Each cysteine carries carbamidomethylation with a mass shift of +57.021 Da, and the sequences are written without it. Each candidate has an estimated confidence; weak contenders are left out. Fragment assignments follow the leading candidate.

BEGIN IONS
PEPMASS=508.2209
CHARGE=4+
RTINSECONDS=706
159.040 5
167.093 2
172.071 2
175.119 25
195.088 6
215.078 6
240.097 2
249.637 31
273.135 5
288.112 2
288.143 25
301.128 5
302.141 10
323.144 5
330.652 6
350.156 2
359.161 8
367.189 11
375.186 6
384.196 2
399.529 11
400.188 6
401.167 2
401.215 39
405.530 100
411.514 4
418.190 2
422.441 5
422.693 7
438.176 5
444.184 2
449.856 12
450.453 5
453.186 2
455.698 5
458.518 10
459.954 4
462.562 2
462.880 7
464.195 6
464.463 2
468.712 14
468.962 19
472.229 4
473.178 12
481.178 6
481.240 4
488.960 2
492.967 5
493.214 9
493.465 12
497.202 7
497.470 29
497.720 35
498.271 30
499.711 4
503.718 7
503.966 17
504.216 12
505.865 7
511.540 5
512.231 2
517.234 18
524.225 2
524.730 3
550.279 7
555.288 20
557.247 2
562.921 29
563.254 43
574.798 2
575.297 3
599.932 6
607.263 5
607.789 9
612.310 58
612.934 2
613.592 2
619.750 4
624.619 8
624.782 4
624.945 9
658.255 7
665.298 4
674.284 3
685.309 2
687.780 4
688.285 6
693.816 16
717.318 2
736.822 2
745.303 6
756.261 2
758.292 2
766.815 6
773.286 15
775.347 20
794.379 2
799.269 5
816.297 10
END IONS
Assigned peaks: 175.119 (y1 +R); 401.215 (y3 +PE); 498.271 (y4 +P); 249.637 (y4 2+); 555.288 (y5 +G); 612.310 (y6 +G); 375.186 (y7 2+ +H); 472.229 (y9 2+ +HG); 550.279 (y10 2+ +R); 367.189 (y10 3+); 607.789 (y11 2+ +D); 405.530 (y11 3+); 693.816 (y13 2+ +GD); 462.880 (y13 3+); 775.347 (y14 2+ +Y); 517.234 (y14 3+); 562.921 (y15 3+ +H); 422.441 (y15 4+); 624.619 (y17 3+ +GQ); 468.712 (y17 4+); 159.040 (b1 +(carb)-D); 481.178 (b4 +GQH); 816.297 (b7 +YGD); 511.540 (b14 3+); 481.240 (y4-NH3); 685.309 (y13-NH3 2+); 799.269 (b7-NH3); 758.292 (b14-NH3 2+); 453.186 (a4); 503.718 (precursor-H2O 4+); 503.966 (precursor-NH3 4+); 167.093 (int(HG-CO)); 195.088 (int(HG)); 273.135 (int(HY-CO)); 301.128 (int(HY)); 323.144 (int(GQH)); 444.184 (int(GDDR)); 473.178 (int(HYGD)); 422.693 (y15 4+ isotope); 468.962 (y17 4+ isotope); 504.216 (precursor-NH3 4+ isotope); 563.254 (y15 3+ isotope)
Peptide: (carb)-DGQHYGDDRHGHGGPPER
Est. probability: 99%
Modifications: carbamylation on the N-terminus | Monoisotopic mass: 2028.8535 Da | Intensity explained: 64% | Bonds covered: 13 of 17 | Neutral mass: 2028.854 Da

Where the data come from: organism=Homo sapiens. The sample was digested using trypsin. The fragments were produced by HCD.